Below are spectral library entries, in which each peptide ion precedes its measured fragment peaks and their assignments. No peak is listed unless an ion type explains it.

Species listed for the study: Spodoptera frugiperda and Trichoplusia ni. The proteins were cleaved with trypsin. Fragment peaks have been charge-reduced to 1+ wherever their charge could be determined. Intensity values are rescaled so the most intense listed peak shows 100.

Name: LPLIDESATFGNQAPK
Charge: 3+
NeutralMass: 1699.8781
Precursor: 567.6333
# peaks
m/z = 120.081; intensity = 47; label = immonium F
m/z = 129.102; intensity = 4; label = y1-H2O
m/z = 147.112; intensity = 6; label = y1
m/z = 183.150; intensity = 15; label = a2
m/z = 211.145; intensity = 20; label = b2
m/z = 221.129; intensity = 15; label = int(TF-CO)
m/z = 226.156; intensity = 8; label = y2-H2O
m/z = 229.119; intensity = 2; label = int(ID)
m/z = 244.166; intensity = 37; label = y2
m/z = 249.124; intensity = 4; label = int(TF)
m/z = 300.131; intensity = 6; label = int(GNQ)
m/z = 315.203; intensity = 12; label = y3
m/z = 324.228; intensity = 16; label = b3
m/z = 371.170; intensity = 8; label = int(GNQA)
m/z = 409.318; intensity = 4; label = a4
m/z = 437.312; intensity = 5; label = b4
m/z = 439.255; intensity = 15; label = int(PLID)
m/z = 443.259; intensity = 2; label = y4
m/z = 552.344; intensity = 9; label = b5
m/z = 557.305; intensity = 12; label = y5
m/z = 597.297; intensity = 6; label = y6-NH3
m/z = 614.326; intensity = 100; label = y6
m/z = 653.391; intensity = 2; label = a6
m/z = 655.332; intensity = 4; label = int(PLIDES)
m/z = 680.339; intensity = 5; label = y13-H2O++
m/z = 681.384; intensity = 8; label = b6
m/z = 744.368; intensity = 2; label = y7-NH3
m/z = 750.407; intensity = 25; label = b7-H2O
m/z = 761.395; intensity = 72; label = y7
m/z = 768.414; intensity = 17; label = b7
m/z = 785.401; intensity = 5; label = y15-H2O++
m/z = 811.456; intensity = 2; label = a8
m/z = 821.451; intensity = 7; label = b8-H2O
m/z = 839.455; intensity = 12; label = b8
m/z = 862.445; intensity = 27; label = y8
m/z = 915.471; intensity = 5; label = y9-H2O
m/z = 922.490; intensity = 21; label = b9-H2O
m/z = 940.497; intensity = 4; label = b9
m/z = 1002.495; intensity = 5; label = y10-H2O
m/z = 1131.545; intensity = 4; label = y11-H2O
m/z = 1246.567; intensity = 4; label = y12-H2O
m/z = 1569.786; intensity = 14; label = y15-H2O
Probability: 0.99

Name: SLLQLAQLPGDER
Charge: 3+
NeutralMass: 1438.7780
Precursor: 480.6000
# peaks
m/z = 173.129; intensity = 20; label = a2
m/z = 175.119; intensity = 5; label = y1
m/z = 201.124; intensity = 16; label = b2
m/z = 242.151; intensity = 17; label = int(LQ)
m/z = 287.134; intensity = 32; label = y5++
m/z = 304.162; intensity = 37; label = y2
m/z = 313.188; intensity = 4; label = int(QLA)
m/z = 442.265; intensity = 7; label = b4
m/z = 476.211; intensity = 17; label = y4
m/z = 555.355; intensity = 4; label = b5
m/z = 573.263; intensity = 100; label = y5
m/z = 626.386; intensity = 5; label = b6
m/z = 686.355; intensity = 7; label = y6
Probability: 0.99

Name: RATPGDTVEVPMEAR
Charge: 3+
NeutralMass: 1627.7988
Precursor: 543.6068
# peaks
m/z = 175.120; intensity = 3; label = y1
m/z = 201.124; intensity = 3; label = int(TV)
m/z = 246.157; intensity = 8; label = y2
m/z = 329.193; intensity = 4; label = b3
m/z = 375.199; intensity = 3; label = y3
m/z = 429.179; intensity = 1; label = int(PMEA)
m/z = 483.267; intensity = 2; label = b5
m/z = 506.239; intensity = 8; label = y4
m/z = 586.268; intensity = 4; label = y5-NH3
m/z = 598.295; intensity = 23; label = b6
m/z = 603.292; intensity = 100; label = y5
m/z = 671.347; intensity = 1; label = a7
m/z = 681.333; intensity = 24; label = b7-H2O
m/z = 699.343; intensity = 42; label = b7
m/z = 702.360; intensity = 16; label = y6
m/z = 770.417; intensity = 5; label = a8
m/z = 780.401; intensity = 6; label = b8-H2O
m/z = 798.412; intensity = 18; label = b8
m/z = 813.392; intensity = 3; label = y7-H2O
m/z = 831.405; intensity = 36; label = y7
m/z = 899.456; intensity = 6; label = a9
m/z = 909.435; intensity = 3; label = b9-H2O
m/z = 927.454; intensity = 48; label = b9
m/z = 930.471; intensity = 4; label = y8
m/z = 998.524; intensity = 4; label = a10
m/z = 1026.521; intensity = 5; label = b10
Probability: 0.99

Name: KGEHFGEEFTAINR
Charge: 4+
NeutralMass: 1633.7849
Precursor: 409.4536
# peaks
m/z = 120.081; intensity = 97; label = immonium F
m/z = 158.092; intensity = 5; label = y1-NH3
m/z = 175.119; intensity = 24; label = y1
m/z = 187.072; intensity = 7; label = int(GE)
m/z = 272.136; intensity = 23; label = y2-NH3
m/z = 289.162; intensity = 50; label = y2
m/z = 384.670; intensity = 4; label = b7-NH3++
m/z = 402.246; intensity = 88; label = y3
m/z = 435.201; intensity = 13; label = b4-NH3
m/z = 452.226; intensity = 11; label = b4
m/z = 473.285; intensity = 90; label = y4
m/z = 574.334; intensity = 17; label = y5
m/z = 599.297; intensity = 11; label = b5
m/z = 638.300; intensity = 3; label = b6-H2O
m/z = 785.359; intensity = 41; label = b7
m/z = 886.406; intensity = 20; label = a8
m/z = 897.378; intensity = 11; label = b8-NH3
m/z = 914.400; intensity = 100; label = b8
m/z = 1061.464; intensity = 9; label = b9
Probability: 0.99

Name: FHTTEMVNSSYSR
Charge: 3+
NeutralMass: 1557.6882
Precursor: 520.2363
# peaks
m/z = 120.080; intensity = 6; label = immonium F
m/z = 136.075; intensity = 6; label = immonium Y
m/z = 175.119; intensity = 8; label = y1
m/z = 245.125; intensity = 6; label = y2-NH3
m/z = 262.151; intensity = 11; label = y2
m/z = 285.135; intensity = 19; label = b2
m/z = 386.184; intensity = 10; label = b3
m/z = 425.215; intensity = 27; label = y3
m/z = 469.215; intensity = 3; label = b4-H2O
m/z = 512.247; intensity = 35; label = y4
m/z = 581.266; intensity = 3; label = y5-H2O
m/z = 598.267; intensity = 14; label = b5-H2O
m/z = 599.278; intensity = 62; label = y5
m/z = 616.273; intensity = 51; label = b5
m/z = 695.315; intensity = 14; label = y6-H2O
m/z = 696.297; intensity = 40; label = y6-NH3
m/z = 713.321; intensity = 100; label = y6
m/z = 719.317; intensity = 7; label = a6
m/z = 729.303; intensity = 24; label = b6-H2O
m/z = 747.315; intensity = 70; label = b6
m/z = 795.360; intensity = 15; label = y7-NH3
m/z = 812.395; intensity = 10; label = y7
m/z = 846.381; intensity = 11; label = b7
m/z = 1411.618; intensity = 4; label = y12
Probability: 0.99

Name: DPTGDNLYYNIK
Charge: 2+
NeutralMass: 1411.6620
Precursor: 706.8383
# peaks
m/z = 129.103; intensity = 25; label = y1-H2O
m/z = 136.076; intensity = 48; label = immonium Y
m/z = 147.113; intensity = 23; label = y1
m/z = 185.092; intensity = 100; label = a2
m/z = 213.087; intensity = 38; label = b2
m/z = 278.114; intensity = 26; label = int(YN)
m/z = 374.243; intensity = 25; label = y3
m/z = 537.310; intensity = 30; label = y4
m/z = 700.364; intensity = 42; label = y5
m/z = 1042.507; intensity = 28; label = y8
m/z = 1099.548; intensity = 85; label = y9
m/z = 1200.588; intensity = 31; label = y10
Probability: 0.99